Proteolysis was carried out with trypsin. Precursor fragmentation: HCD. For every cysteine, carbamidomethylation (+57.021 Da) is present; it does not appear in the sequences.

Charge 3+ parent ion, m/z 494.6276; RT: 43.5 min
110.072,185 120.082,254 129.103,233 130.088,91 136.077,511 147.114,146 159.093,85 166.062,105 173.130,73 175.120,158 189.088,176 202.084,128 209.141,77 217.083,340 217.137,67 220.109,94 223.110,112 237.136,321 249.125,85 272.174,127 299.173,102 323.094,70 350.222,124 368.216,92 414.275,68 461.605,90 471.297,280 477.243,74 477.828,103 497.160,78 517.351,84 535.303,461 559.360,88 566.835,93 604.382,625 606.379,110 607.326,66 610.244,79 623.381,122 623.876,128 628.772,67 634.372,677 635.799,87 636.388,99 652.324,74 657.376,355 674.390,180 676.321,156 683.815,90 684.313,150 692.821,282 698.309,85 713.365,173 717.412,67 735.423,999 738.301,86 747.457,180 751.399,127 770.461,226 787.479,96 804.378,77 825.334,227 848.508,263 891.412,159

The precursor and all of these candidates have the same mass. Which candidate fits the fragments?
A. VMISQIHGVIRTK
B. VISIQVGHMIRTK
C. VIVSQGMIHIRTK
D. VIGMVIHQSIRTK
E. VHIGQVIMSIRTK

Which one? E, VHIGQVIMSIRTK. Count the b and y ions that match: 2 for A, 3 for B, 2 for C, 3 for D and 13 for E.

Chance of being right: 99%
Ion assignments: 110.072 Imm-H, 129.103 y1-H2O+, 130.088 y1-NH3+, 147.114 y1+, 209.141 a2+, 237.136 b2+, 299.173 internal-IGQ, 350.222 b3+, 368.216 y6++, 461.605 y12+++, 517.351 y4+, 535.303 b5+, 566.835 y10++, 604.382 y5+, 606.379 a6+, 623.381 y11++, 634.372 b6+, 717.412 y6-H2O+, 735.423 y6+, 747.457 b7+, 848.508 y7+